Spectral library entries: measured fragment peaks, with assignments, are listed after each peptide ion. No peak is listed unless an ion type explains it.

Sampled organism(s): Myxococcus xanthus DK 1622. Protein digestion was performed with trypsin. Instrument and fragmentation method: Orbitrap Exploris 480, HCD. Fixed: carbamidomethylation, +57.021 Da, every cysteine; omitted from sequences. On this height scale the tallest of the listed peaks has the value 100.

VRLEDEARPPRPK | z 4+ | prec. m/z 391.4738
256.178 [41%] b2
274.509 [26%] y7^3+
369.264 [31%] b3
386.971 [66%] precursor-18^4+
387.220 [61%] precursor-17^4+
411.259 [64%] y7^2+
475.783 [63%] y8^2+
488.609 [73%] y12^3+
524.777 [28%] b9-18^2+
533.296 [100%] y9^2+
588.810 [36%] y10-18^2+
594.375 [32%] y5
597.812 [34%] y10^2+
613.332 [41%] b5
How sure: almost certain